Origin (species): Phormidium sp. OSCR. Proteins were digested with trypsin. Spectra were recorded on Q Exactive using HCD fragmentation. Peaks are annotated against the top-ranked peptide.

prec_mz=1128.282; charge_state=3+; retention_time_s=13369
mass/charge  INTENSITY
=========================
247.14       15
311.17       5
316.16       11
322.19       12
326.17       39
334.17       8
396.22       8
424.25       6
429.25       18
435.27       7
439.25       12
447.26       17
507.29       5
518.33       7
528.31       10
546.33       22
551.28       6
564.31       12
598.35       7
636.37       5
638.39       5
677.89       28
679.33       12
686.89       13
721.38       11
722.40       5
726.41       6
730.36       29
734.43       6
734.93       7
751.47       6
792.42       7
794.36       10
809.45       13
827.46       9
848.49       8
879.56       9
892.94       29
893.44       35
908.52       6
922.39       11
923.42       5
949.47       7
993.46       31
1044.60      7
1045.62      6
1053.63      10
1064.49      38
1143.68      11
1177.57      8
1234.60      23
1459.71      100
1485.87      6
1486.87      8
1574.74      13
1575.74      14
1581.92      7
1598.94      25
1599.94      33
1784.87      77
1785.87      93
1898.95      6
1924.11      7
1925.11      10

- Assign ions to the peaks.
  322.19 = y_2; 435.27 = y_3; 564.31 = y_4; 679.33 = y_5; 794.36 = y_6; 993.46 = y_8; 1064.49 = y_9; 1177.57 = y_10; 1234.60 = y_11; 1459.71 = y_13; 730.36 = y_13(2+); 1574.74 = y_14; 1784.87 = y_16; 892.94 = y_16(2+); 949.47 = y_17(2+); 247.14 = b_2; 334.17 = b_3; 447.26 = b_4; 546.33 = b_5; 848.49 = b_8; 1044.60 = b_10; 1143.68 = b_11; 636.37 = b_12(2+); 686.89 = b_13(2+); 1485.87 = b_14; 1598.94 = b_15; 1924.11 = b_18; 316.16 = b_3-H2O; 429.25 = b_4-H2O; 528.31 = b_5-H2O; 677.89 = b_13-H2O(2+); 734.43 = b_14-H2O(2+); 1581.92 = b_15-NH3; 518.33 = a_5; 326.17 = internal PLD; 396.22 = internal PQGL; 424.25 = internal PVVQ; 439.25 = internal LPLD; 551.28 = internal PLDPQ; 638.39 = internal PVVQTL; 734.93 = b_14-H2O(2+) 13C; 893.44 = y_16(2+) 13C; 1486.87 = b_14 13C; 1575.74 = y_14 13C; 1599.94 = b_15 13C; 1785.87 = y_16 13C; 1925.11 = b_18 13C

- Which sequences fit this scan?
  {"FVSLVSSKPVVQTLLPLDPQGLAAQDDEIFR": "99%"}

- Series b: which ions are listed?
  b2, b3, b4, b5, b8, b10, b11, b12, b13, b14, b15 and b18.

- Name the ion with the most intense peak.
  At m/z 1459.71: y_13, corresponding to the last 13 residues (PQGLAAQDDEIFR), charge 1+.